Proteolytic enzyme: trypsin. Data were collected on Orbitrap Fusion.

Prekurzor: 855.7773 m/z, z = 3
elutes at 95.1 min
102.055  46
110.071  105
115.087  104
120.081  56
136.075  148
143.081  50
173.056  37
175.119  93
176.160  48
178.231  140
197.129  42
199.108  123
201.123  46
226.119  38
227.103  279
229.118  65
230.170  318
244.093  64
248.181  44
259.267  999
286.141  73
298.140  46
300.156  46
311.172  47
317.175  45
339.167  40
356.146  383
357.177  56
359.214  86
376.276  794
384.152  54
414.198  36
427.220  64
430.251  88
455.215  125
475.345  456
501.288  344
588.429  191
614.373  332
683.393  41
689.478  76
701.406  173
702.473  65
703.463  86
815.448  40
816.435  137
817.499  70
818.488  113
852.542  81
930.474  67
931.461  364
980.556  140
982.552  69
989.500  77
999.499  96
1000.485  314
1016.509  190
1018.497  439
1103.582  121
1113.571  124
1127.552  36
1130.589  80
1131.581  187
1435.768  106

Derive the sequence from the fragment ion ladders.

The precursor has m/z 855.7773 and charge 3+, which gives a neutral mass of 2564.310 Da.

y series (read from the C-terminus; start 19.018, water plus a proton):
y1 376.276: +357.258 = K(+229.16)
y2 475.345: +99.069 = V
y3 588.429: +113.084 = L/I
y4 702.473: +114.044 = N
y5 817.499: +115.026 = D
y6 980.556: +163.057 = Y
Remaining mass between the last y ion and MH+: 1584.76 = a stretch that the mass alone does not identify

b series, N-terminal end first, starting from the mass of a proton (1.007):
b1 359.214: +358.207 = E with the terminal +229.16
b2 430.251: +71.037 = A
b3 501.288: +71.037 = A
b4 614.373: +113.085 = L/I
b5 701.406: +87.033 = S
b6 816.435: +115.029 = tentatively D
b7 931.461: +115.026 = tentatively D
b8 1018.497: +87.036 = S
b9 1131.581: +113.084 = L/I

From b 1131.581, y 980.556 and the neutral mass: 454.19 = a stretch that the mass alone does not identify

These singly charged ions give only part of the sequence: (tmt)-EAALS[115.029 Da][115.026 Da]SL[454.19 Da]YDNLVK(tmt). Leu and Ile weigh the same, so both are written L.

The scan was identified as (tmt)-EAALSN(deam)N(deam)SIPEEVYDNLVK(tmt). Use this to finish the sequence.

N(deam) weighs 115.027, for the gap of 115.029.
N(deam) weighs 115.027, for the gap of 115.026.
PEEV weighs 454.206, for the gap of 454.19.
Its calculated mass is 2564.326 Da, and the precursor gives 2564.310.

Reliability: 0.98
Fragment matches:
  102.055 imm(E)
  115.087 int(AA-CO)
  136.075 imm(Y)
  143.081 int(AA)
  199.108 int(PE-CO)
  201.123 int(LS)
  227.103 int(PE)
  229.118 int(EV)
  230.170 cleaved tag
  356.146 int(PEE)
  359.214 b1+
  376.276 y1+
  427.220 int(SIPE)
  430.251 b2+
  455.215 int(PEEV)
  475.345 y2+
  501.288 b3+
  588.429 y3+
  614.373 b4+
  683.393 b5-H2O+
  701.406 b5+
  702.473 y4+
  816.435 b6+
  817.499 y5+
  931.461 b7+
  980.556 y6+
  1000.485 b8-H2O+
  1018.497 b8+
  1103.582 a9+
  1113.571 b9-H2O+
  1131.581 b9+